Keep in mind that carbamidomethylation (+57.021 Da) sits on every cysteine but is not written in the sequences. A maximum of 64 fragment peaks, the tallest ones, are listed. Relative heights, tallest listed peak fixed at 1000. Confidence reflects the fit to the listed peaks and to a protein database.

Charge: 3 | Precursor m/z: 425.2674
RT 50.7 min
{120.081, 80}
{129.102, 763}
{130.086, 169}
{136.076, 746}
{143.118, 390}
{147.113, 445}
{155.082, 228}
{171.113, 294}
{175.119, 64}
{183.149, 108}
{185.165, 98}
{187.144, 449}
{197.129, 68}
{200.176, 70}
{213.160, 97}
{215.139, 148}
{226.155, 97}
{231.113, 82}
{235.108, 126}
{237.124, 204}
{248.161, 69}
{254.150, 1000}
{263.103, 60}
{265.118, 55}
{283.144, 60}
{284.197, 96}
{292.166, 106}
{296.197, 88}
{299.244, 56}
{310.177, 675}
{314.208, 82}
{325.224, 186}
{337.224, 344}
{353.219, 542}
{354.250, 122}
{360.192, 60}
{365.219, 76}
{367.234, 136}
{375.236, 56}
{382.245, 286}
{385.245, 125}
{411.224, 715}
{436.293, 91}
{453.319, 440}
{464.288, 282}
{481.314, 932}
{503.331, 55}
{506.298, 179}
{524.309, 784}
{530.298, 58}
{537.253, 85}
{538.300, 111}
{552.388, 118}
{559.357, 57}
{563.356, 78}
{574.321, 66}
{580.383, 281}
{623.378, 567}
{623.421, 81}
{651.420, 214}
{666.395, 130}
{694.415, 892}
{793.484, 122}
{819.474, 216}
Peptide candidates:
  KVPGVVAVLTYK 99%
Elemental formula: C61H104N14O15
Share of listed intensity explained: 86%
Backbone bonds with an ion: 9 of 11
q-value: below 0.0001
Ions assigned: 129.102 -> y1-H2O | 130.086 -> y1-NH3 | 136.076 -> imm(Y) | 143.118 -> int. VA-CO | 147.113 -> y1 | 155.082 -> int. PG | 171.113 -> int. VA | 185.165 -> int. VL-CO | 187.144 -> int. LT-CO | 197.129 -> int. VP | 200.176 -> a2 | 213.160 -> int. VL | 215.139 -> int. LT | 237.124 -> int. TY-CO | 254.150 -> int. VPG | 265.118 -> int. TY | 284.197 -> int. AVL | 292.166 -> y2-H2O | 296.197 -> int. VLT-H2O | 310.177 -> y2 | 314.208 -> int. VLT | 325.224 -> b3 | 353.219 -> int. VPGV | 354.250 -> a4 | 365.219 -> b4-NH3 | 367.234 -> b8-NH3^2 | 382.245 -> b4 | 385.245 -> int. AVLT | 411.224 -> y3 | 453.319 -> a5 | 464.288 -> b5-NH3 | 481.314 -> b5 | 506.298 -> y4-H2O | 524.309 -> y4 | 552.388 -> a6 | 563.356 -> b6-NH3 | 580.383 -> b6 | 623.378 -> y5 | 623.421 -> a7 | 651.420 -> b7 | 694.415 -> y6 | 793.484 -> y7

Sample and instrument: Species in the dataset: Sulfurospirillum multivorans and Sulfurospirillum cavolei NBRC 109482. Conditions of this sample: material: cells; extract: crude extract, short SDS gel cleanup. Proteolytic enzyme: trypsin. Acquisition details: instrument Orbitrap Fusion, fragmentation HCD.